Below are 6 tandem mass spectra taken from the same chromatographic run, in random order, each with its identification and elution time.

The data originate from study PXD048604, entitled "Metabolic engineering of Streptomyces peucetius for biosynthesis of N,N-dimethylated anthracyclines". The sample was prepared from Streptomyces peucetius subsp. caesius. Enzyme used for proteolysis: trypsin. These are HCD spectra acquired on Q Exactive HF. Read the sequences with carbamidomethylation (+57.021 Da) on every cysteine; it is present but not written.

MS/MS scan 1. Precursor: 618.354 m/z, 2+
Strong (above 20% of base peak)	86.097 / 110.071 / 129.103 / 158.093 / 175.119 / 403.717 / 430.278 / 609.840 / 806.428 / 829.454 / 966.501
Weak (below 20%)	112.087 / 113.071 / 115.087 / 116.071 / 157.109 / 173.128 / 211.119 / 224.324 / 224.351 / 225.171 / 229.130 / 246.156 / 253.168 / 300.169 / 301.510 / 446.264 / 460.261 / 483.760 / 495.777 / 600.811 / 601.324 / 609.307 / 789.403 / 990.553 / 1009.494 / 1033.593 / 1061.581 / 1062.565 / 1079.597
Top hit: RLHGLNDIAAR
Match probability: 99%
Ion assignments:
mz,ion
430.28,y4
175.12,y1
806.43,b7
609.84,parent-NH3++
403.72,b7++
86.10,imm L/I
158.09,y1-NH3
110.07,imm H
829.45,y8
157.11,y1-H2O
112.09,imm R-NH3
789.40,b7-NH3
1079.60,y10
1061.58,b10
1033.59,a10
460.26,b8++
246.16,y2
483.76,y9++
300.17,y3-NH3
495.78,b9++
229.13,y2-NH3
253.17,b2-NH3
446.26,b4-H2O
990.55,b9
1062.57,y10-NH3
Retention time: 27.0 min

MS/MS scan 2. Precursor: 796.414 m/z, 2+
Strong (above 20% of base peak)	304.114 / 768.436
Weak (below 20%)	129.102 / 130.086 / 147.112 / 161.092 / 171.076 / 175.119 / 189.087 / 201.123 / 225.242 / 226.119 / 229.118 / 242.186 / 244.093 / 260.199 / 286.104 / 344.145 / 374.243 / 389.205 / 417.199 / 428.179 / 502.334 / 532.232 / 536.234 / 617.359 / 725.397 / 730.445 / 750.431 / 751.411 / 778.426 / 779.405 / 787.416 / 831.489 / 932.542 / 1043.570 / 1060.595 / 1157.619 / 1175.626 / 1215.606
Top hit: TSDIDQTTIDKNIK
Match probability: 99%
Ion assignments:
mz,ion
304.11,b3
129.10,y1-H2O
286.10,b3-H2O
1175.63,y10
201.12,int DI-CO
932.54,y8
831.49,y7
502.33,y4
617.36,y5
147.11,y1
242.19,y2-H2O
389.21,a4
374.24,y3
189.09,b2
730.45,y6
130.09,y1-NH3
229.12,int DI
161.09,a2
1043.57,y9-NH3
244.09,int DQ
1060.60,y9
532.23,b5
171.08,b2-H2O
417.20,b4
260.20,y2
787.42,parent-H2O++
344.15,int DID
1157.62,y10-H2O
Retention time: 28.8 min

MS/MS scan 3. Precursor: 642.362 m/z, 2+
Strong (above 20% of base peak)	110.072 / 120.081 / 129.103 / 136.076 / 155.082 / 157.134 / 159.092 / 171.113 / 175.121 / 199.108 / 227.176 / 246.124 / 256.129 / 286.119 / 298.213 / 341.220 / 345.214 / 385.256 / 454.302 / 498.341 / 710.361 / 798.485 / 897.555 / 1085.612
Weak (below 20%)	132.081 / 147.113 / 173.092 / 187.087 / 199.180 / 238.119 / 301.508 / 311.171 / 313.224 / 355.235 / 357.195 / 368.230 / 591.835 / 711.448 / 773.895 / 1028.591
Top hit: TPGMVSNVLPLR
Match probability: 99%
Ion assignments:
mz,ion
798.49,y7
897.56,y8
1085.61,y10
171.11,a2
385.26,y3
256.13,b3
155.08,int PG
175.12,y1
498.34,y4
199.11,b2
711.45,y6
591.84,y11++
1028.59,y9
368.23,y3-NH3
238.12,b3-H2O
Retention time: 49.6 min

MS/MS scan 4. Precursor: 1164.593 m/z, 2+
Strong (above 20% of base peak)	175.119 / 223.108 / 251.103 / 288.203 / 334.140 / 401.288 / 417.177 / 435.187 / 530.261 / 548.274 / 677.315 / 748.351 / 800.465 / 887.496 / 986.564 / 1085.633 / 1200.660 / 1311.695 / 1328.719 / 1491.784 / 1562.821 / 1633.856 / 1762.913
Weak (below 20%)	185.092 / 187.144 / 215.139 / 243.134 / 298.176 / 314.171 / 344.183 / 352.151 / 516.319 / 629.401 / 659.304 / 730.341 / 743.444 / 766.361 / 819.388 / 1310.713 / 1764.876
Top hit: SYTTLEAAYQDVVSGNLDIIR
Match probability: 99%
Ion assignments:
mz,ion
1491.78,y13
887.50,y8
1562.82,y14
986.56,y9
401.29,y3
1200.66,y11
1633.86,y15
1328.72,y12
1085.63,y10
800.47,y7
435.19,b4-H2O
175.12,y1
223.11,a2
1762.91,y16
251.10,b2
1311.70,y12-NH3
677.32,b6-H2O
748.35,b7-H2O
288.20,y2
548.27,b5-H2O
334.14,b3-H2O
516.32,y4
819.39,b8-H2O
215.14,int TL
314.17,int LEA
187.14,int TL-CO
352.15,b3
766.36,b7
743.44,y6
629.40,y5
243.13,int LE
344.18,int TLE
1310.71,y12-H2O
Retention time: 65.9 min

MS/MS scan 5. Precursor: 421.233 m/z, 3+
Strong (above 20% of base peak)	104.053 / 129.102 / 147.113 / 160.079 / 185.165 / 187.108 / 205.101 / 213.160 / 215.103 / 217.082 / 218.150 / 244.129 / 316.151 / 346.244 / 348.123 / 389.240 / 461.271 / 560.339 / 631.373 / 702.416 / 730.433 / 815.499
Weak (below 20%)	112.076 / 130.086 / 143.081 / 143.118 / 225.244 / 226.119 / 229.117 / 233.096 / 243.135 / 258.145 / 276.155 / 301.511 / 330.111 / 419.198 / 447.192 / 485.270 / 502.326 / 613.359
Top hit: MTDVIAAVDKAK
Match probability: 99%
Ion assignments:
mz,ion
185.17,int VI-CO
631.37,y6
104.05,imm M
702.42,y7
129.10,y1-H2O
187.11,int DV-CO
461.27,y4
348.12,b3
217.08,int TD
815.50,y8
560.34,y5
316.15,int TDV
346.24,y3
205.10,a2
215.10,int DV
213.16,int VI
244.13,int DK
147.11,y1
218.15,y2
447.19,b4
330.11,b3-H2O
233.10,b2
130.09,y1-NH3
419.20,a4
143.08,int AA
Retention time: 36.7 min

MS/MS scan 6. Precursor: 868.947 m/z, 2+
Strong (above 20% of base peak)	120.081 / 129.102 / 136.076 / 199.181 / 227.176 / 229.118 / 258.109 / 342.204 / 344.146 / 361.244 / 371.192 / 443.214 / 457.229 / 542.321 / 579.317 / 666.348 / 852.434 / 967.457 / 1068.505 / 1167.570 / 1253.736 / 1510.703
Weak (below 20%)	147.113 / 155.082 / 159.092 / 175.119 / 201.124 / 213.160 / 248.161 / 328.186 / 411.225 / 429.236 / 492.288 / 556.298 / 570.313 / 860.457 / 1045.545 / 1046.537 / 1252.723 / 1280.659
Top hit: LLDDLVTDWSSMLTK
Match probability: 99%
Ion assignments:
mz,ion
199.18,a2
1068.51,y9
344.15,int LDD
457.23,b4
1167.57,y10
227.18,b2
852.43,y7
229.12,int LD
342.20,b3
967.46,y8
666.35,y6
1510.70,y13
361.24,y3
129.10,y1-H2O
443.21,int DDLV
542.32,a5
579.32,y5
248.16,y2
429.24,a4
201.12,int VT
159.09,imm W
147.11,y1
492.29,y4
328.19,int DLV
1280.66,y11
570.31,b5
213.16,int LV
Retention time: 67.2 min